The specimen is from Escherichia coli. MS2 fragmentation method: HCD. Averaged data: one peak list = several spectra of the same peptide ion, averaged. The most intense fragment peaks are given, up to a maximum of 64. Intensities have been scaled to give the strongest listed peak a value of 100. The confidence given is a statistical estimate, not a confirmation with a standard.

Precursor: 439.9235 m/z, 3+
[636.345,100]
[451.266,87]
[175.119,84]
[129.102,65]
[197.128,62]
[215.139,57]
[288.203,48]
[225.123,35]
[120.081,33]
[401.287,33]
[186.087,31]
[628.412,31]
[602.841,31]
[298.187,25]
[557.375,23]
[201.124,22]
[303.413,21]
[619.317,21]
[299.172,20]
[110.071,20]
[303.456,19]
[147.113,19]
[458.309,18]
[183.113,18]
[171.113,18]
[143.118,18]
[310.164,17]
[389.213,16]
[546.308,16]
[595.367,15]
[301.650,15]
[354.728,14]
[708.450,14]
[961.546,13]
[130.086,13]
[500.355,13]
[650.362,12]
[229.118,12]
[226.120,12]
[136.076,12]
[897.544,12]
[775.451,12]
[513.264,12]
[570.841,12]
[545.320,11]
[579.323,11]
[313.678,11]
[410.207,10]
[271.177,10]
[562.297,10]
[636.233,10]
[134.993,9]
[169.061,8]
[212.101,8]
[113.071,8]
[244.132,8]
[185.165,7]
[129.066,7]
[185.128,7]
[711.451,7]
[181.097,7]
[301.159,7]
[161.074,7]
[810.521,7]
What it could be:
1. IDKSVM[+15.9949]AGVIIR 99%
Modifications: oxidation on M6
Explained intensity: 28%
From protein: ATP synthase subunit delta (atpH, P0ABA4)
Protein positions: 143-154
Residues the ladder does not order: S4-V5
Identified fragments: 175.119 = y1, 201.124 = a2, 229.118 = b2, 271.177 = y2-NH3, 288.203 = y2, 401.287 = y3, 500.355 = y4, 545.320 = y10++, 557.375 = y5, 570.841 = y11-CH4SO++, 602.841 = y11++, 628.412 = y6, 711.451 = y7-CH4SO, 775.451 = y7, 810.521 = y8-CH4SO, 897.544 = y9-CH4SO, 961.546 = y9